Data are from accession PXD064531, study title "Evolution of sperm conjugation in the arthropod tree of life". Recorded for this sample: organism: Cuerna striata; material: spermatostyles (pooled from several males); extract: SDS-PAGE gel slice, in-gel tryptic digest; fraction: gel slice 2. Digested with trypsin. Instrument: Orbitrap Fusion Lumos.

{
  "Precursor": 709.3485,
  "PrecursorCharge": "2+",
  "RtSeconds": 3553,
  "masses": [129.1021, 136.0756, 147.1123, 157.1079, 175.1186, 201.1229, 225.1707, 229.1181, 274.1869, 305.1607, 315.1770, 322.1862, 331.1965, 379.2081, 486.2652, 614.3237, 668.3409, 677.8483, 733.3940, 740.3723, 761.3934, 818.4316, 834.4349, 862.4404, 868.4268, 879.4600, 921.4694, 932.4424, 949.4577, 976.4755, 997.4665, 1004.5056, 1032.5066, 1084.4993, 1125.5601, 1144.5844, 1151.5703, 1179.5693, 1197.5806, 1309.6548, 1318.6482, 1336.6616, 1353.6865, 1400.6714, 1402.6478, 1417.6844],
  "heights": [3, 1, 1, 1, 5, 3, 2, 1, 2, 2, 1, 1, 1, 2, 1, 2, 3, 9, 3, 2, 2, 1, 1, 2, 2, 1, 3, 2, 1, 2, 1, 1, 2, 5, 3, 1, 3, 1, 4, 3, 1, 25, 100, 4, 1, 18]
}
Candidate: RISEQFTSM(ox)FR
Posterior probability: 0.90
Mods: oxidation on M9
Theoretical neutral mass: 1416.6820 Da
Precursor mass error: +0.3 ppm
Share of listed intensity explained: 23%
Bonds covered: 6 of 10
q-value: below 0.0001
Order taken from the database: R1-E4, S8-M9
Assignments: 1417.6844 -> prec, 175.1186 -> y1, 1084.4993 -> y9-CH4SO, 1197.5806 -> y10-CH4SO, 733.3940 -> a6, 1032.5066 -> b9-CH4SO, 868.4268 -> y7-CH4SO, 305.1607 -> y2-NH3, 761.3934 -> b6, 614.3237 -> b5, 862.4404 -> b7, 740.3723 -> y6-CH4SO, 486.2652 -> b4, 1179.5693 -> b10-CH4SO, 157.1079 -> y1-H2O, 322.1862 -> y2, 997.4665 -> y8-CH4SO